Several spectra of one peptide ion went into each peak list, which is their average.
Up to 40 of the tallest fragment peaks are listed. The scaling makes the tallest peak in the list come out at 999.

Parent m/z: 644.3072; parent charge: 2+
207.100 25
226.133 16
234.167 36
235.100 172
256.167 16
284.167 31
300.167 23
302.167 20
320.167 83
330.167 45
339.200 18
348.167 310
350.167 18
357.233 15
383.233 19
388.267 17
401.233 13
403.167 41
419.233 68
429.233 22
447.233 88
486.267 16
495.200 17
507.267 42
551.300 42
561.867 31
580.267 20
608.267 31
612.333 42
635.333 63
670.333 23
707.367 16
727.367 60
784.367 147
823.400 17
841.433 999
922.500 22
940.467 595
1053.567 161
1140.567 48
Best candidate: M[Oxidation]SLVGGGYC[Carbamidomethyl]ISK 0.99
Mods: oxidation on M1 and carbamidomethylation on C9
Elemental formula: C54H90N14O18S2
Explained intensity: 80%
Bond coverage: 8 of 11
Residues whose order the peaks leave open: C9-K12
Annotated peaks: y8 (841.433), y9 (940.467), b3 (348.167), y10 (1053.567), y7 (784.367), b4 (447.233), a3 (320.167), a4 (419.233), prec-H2O++ (635.333), y6 (727.367), y11 (1140.567), y4 (507.267), b3-CH4SO (284.167), y5 (670.333), b4-H2O (429.233), b4-CH4SO (383.233), y8-H2O (823.400)

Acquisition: Sample from Rattus norvegicus. Precursors were fragmented using CID.